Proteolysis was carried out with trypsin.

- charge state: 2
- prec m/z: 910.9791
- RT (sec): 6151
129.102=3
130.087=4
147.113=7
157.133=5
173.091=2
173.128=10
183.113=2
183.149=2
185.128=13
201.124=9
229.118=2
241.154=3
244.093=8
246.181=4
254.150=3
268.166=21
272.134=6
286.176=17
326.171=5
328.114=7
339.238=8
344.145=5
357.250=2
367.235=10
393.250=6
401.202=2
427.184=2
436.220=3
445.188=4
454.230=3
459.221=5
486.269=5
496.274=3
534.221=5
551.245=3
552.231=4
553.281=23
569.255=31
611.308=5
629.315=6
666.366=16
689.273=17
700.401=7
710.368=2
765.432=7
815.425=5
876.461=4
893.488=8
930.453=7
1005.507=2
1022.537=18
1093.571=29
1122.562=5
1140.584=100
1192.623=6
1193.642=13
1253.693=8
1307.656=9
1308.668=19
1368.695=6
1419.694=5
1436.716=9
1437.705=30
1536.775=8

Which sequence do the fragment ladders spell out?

The neutral mass calculated from the precursor m/z 910.9791 and charge 2+ is 1819.944 Da.

y ions in order from the C-terminus, measured from water plus a proton (19.018):
y1 147.113: +128.095 = K
y2 246.181: +99.068 = V
y3 393.250: +147.069 = F
y4 553.281: +160.031 = C(+57.02)
y5 666.366: +113.085 = L/I
y6 765.432: +99.066 = V
y7 893.488: +128.056 = Q
y8 1022.537: +129.049 = E
y9 1093.571: +71.034 = A
y11 1307.656: +214.085 = a gap that could be D + V
y12 1436.716: +129.060 = E
Last y ion to whole peptide (MH+): 384.23 = a gap of unknown composition

Series: b; read from: N-terminus; start: a proton (1.007):
b2 185.128: +184.121 = a gap that could be A + L/I
b3 286.176: +101.048 = T
b? 629.315: +343.139 = a gap of unknown composition

b 286.176 plus y 1436.716 differs from the neutral mass plus two protons by 99.07 = V
b 629.315 plus y 1307.656 differs from the neutral mass plus two protons by 115.01 = D
b 629.315 plus y 1093.571 differs from the neutral mass plus two protons by 99.07 = V

That gives [gap 184.121]TVEDVAEQVLC[Carbamidomethyl]FVK; these steps do not settle the rest. Leu and Ile weigh the same, so both are written L.

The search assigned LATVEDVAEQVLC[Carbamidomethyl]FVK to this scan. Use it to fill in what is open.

Gap 184.121 -> LA (184.121)
Whole peptide: calculated 1819.939 Da, measured 1819.944.

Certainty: 0.99
Identified fragments: 1093.571 y9; 553.281 y4; 268.166 b3-H2O; 1022.537 y8; 286.176 b3; 666.366 y5; 185.128 b2; 367.235 b4-H2O; 1307.656 y11; 1436.716 y12; 893.488 y7; 765.432 y6; 147.113 y1; 393.250 y3; 629.315 b6; 344.145 internal VED; 611.308 b6-H2O; 157.133 a2; 1419.694 y12-NH3; 876.461 y7-NH3; 130.087 y1-NH3; 246.181 y2; 129.102 y1-H2O; 496.274 b5-H2O; 1005.507 y8-NH3; 401.202 internal ATVE; 710.368 b7-H2O